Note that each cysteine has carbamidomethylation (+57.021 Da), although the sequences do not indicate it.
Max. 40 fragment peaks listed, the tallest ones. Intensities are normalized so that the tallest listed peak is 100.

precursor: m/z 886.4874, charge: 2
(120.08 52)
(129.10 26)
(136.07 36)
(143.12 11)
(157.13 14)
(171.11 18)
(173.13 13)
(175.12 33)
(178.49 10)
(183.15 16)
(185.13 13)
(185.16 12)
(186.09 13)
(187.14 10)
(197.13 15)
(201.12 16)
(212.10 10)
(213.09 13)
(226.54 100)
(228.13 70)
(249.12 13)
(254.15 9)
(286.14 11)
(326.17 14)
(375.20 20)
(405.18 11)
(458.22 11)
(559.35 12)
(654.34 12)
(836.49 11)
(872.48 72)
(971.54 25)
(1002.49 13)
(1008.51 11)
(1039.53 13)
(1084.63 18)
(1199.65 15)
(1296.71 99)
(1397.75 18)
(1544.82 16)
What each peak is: y1+ = 175.12; y5+ = 559.35; y8+ = 872.48; y9+ = 971.54; y10+ = 1084.63; y11+ = 1199.65; y12+ = 1296.71; y13+ = 1397.75; y14+ = 1544.82; b2+ = 228.13; b3+ = 375.20; internal-IG-CO = 143.12; internal-IG = 171.11; internal-VP = 197.13; internal-PD = 213.09; internal-FT = 249.12; internal-PDL = 326.17; imm(F) = 120.08
Peptide call: VQFTPDLVPTDLIGTR, almost certain
Explained intensity: 58% | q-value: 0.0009 | Observed mass: 1770.960 Da

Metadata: Experimental condition: material: tomb wall material. Enzyme: trypsin. Fragmentation was carried out by HCD, with Orbitrap Exploris 480 as the instrument.